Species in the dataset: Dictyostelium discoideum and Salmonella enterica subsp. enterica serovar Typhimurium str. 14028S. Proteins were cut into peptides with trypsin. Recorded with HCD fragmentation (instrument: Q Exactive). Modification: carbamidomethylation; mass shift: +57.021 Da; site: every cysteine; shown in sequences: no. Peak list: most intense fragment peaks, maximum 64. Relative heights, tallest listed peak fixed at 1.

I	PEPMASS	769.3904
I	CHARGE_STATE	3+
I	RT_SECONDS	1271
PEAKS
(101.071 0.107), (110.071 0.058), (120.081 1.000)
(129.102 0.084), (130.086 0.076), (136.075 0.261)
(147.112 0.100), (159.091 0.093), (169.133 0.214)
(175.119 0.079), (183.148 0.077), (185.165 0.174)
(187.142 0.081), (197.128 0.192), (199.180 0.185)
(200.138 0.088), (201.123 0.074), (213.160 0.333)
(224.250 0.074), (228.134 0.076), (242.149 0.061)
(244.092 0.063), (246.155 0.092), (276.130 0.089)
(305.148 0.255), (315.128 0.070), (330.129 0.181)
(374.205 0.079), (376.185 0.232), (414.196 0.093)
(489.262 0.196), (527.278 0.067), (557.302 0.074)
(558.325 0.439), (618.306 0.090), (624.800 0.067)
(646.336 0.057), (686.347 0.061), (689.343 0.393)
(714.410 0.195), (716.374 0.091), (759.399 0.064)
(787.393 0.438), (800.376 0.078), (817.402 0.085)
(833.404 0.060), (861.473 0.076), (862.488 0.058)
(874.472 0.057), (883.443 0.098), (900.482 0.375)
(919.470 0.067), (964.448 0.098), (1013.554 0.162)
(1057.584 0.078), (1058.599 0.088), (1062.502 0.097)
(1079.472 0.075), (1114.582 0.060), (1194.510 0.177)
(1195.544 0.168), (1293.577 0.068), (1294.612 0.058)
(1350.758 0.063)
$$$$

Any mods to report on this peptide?
Negative.

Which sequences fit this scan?
LPYINDALIVDDFQAENVEK (0.99)

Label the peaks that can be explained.
- 101.071: Q immonium
- 120.081: F immonium
- 129.102: y1-H2O
- 130.086: y1-NH3
- 136.075: Y immonium
- 147.112: y1
- 183.148: a2
- 185.165: int. IV-CO
- 200.138: int. IN-CO
- 213.160: int. IV
- 228.134: int. IN
- 244.092: int. EN
- 276.130: int. FQ
- 315.128: int. AEN
- 330.129: int. VDD
- 374.205: b3
- 414.196: int. INDA
- 489.262: y4
- 618.306: y5
- 689.343: y6
- 759.399: a7
- 787.393: b7
- 800.376: y7-NH3
- 817.402: y7
- 883.443: b8-NH3
- 900.482: b8
- 1013.554: b9
- 1194.510: y10
- 1293.577: y11

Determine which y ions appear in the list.
y1, y4, y5, y6, y7, y10 and y11.

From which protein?
ATP synthase F(1) complex catalytic subunit beta, mitochondrial (atp5f1b, Q55CS9, Dictyostelium discoideum), residues 100 to 119.